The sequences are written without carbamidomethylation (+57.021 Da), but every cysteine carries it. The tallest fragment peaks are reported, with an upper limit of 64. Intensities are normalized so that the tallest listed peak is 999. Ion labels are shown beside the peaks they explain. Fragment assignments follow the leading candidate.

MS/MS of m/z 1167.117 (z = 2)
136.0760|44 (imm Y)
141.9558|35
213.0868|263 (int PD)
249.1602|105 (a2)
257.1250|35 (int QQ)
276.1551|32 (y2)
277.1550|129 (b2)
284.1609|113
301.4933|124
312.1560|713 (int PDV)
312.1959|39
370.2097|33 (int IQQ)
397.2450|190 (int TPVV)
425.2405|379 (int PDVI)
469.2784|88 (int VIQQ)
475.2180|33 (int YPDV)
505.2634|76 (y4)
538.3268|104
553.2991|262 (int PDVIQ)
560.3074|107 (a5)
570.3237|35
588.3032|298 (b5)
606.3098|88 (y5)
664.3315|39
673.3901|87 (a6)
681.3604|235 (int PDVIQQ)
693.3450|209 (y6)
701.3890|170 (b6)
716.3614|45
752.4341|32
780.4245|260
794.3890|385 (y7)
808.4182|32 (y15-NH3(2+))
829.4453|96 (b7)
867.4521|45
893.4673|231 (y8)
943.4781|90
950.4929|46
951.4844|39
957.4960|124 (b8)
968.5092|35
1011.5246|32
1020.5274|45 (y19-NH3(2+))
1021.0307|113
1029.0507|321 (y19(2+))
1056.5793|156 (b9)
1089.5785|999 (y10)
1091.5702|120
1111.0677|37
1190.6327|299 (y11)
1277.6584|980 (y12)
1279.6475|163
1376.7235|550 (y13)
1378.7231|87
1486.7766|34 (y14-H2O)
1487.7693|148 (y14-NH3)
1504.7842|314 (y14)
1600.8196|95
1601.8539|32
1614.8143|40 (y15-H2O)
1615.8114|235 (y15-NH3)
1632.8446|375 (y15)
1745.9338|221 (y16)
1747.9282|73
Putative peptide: LYPDVIQQVSTPVVTSTTQEK
ID confidence: very high, 99%
Not ruled out: none
Modifications: none | Elemental formula: C103H169N25O36 | Intensity explained: 83% | Bond coverage: 14 of 20 | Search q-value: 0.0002 | Organism: Gallus gallus

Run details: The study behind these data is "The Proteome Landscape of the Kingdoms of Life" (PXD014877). Recorded for this sample: organism: Gallus gallus; fraction: high-pH fraction 7. Protease: trypsin. The spectra come from Q Exactive, and fragmentation was by HCD.